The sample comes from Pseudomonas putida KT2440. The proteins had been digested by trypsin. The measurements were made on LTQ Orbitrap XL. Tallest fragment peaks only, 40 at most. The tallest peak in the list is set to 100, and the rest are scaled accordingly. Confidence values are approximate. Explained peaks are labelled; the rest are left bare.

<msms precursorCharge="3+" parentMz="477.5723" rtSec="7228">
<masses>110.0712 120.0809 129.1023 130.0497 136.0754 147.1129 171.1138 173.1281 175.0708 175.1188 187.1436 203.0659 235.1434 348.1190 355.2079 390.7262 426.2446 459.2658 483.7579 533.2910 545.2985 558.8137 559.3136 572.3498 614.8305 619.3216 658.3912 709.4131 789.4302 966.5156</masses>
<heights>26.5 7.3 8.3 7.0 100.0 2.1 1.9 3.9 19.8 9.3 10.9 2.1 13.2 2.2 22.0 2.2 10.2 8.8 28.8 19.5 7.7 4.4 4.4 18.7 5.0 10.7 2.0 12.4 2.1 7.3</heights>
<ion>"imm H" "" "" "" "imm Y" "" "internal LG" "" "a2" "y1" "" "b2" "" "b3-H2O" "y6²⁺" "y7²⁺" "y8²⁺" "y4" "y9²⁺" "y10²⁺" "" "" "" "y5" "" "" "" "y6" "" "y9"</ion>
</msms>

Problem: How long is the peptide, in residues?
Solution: Residue count: 13.

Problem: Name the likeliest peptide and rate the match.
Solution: DSYVDAAHLNLGR 0.99

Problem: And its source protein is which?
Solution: Conserved hypothetical TPR repeat protein (PP_0725, Q88PX3), residues 316 to 328.

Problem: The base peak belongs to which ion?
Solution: m/z 136.0754 is labelled imm Y, which refers to the immonium ion of tyrosine.

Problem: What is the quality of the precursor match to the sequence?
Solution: The calculated m/z is 477.5723, so the error is +0.1 ppm.